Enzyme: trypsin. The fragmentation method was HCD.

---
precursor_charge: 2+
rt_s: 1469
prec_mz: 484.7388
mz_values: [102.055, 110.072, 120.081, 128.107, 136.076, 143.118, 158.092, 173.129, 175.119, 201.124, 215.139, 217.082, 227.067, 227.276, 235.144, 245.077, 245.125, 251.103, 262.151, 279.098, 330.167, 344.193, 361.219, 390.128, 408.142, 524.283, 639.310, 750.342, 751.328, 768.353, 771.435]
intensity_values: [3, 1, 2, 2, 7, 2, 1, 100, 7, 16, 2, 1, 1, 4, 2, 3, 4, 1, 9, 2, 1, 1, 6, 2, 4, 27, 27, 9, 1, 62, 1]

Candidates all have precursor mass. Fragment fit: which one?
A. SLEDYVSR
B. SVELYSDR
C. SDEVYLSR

Answer: A
How many b and y ions does each candidate match? 8 for A, 1 for B and 2 for C.

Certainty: 0.99
Assignments: {"E immonium": 102.055, "Y immonium": 136.076, "y1-NH3+": 158.092, "a2+": 173.129, "y1+": 175.119, "b2+": 201.124, "int. ED-CO": 217.082, "int. ED-H2O": 227.067, "int. ED": 245.077, "y2-NH3+": 245.125, "int. DY-CO": 251.103, "y2+": 262.151, "int. DY": 279.098, "b3+": 330.167, "y3-NH3+": 344.193, "y3+": 361.219, "int. EDY-H2O": 390.128, "int. EDY": 408.142, "y4+": 524.283, "y5+": 639.310, "y6-H2O+": 750.342, "y6-NH3+": 751.328, "y6+": 768.353}